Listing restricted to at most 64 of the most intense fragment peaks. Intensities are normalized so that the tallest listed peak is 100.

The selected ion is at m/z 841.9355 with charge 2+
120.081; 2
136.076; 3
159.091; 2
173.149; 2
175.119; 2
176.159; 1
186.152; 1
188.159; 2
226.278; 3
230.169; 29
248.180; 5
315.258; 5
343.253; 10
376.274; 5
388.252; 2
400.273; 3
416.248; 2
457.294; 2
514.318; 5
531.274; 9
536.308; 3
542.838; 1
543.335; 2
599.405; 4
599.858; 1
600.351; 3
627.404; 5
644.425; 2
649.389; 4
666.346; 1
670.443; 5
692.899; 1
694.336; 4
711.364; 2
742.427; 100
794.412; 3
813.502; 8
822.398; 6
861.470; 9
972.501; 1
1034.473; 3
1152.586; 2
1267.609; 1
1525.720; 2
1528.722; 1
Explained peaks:
imm Y 136.076
imm W 159.091
whole tag 230.169
y1 376.274
a1 388.252
b1 416.248
b2 531.274
y2 536.308
y3 649.389
a3 666.346
b3 694.336
b4 822.398
y5 861.470
y6-NH3 972.501
b6 1034.473
y7 1152.586
y8 1267.609
Rank 1: [TMT6plex]-WDYQPDIC[Carbamidomethyl]K[TMT6plex] (99%)
Mods: a TMT 6/10/11-plex tag on the N-terminus, carbamidomethylation on C8 and a TMT 6/10/11-plex tag on K9 | Calculated monoisotopic mass: 1681.8540 Da | Error: +1.5 ppm | Explained intensity: 32% | Cleavages seen: 7 of 8 | Order not shown by the fragments: P5-D6

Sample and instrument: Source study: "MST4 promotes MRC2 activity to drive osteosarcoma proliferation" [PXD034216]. Organism of origin: Homo sapiens. Cell pellets lysed in SDT buffer, FASP trypsin digestion, TMT 6-plex labelling, high-pH reverse-phase fractionation, nanoLC C18 separation, Orbitrap data-dependent top10 HCD acquisition in positive mode. Recorded for this sample: strain: SaOS-2; material: osteosarcoma cells; tmt mix: MST4 overexpression and empty vector control, three replicates each. The enzyme used for digestion was trypsin. The measurements used Orbitrap Fusion as the mass spectrometer and HCD for fragmentation.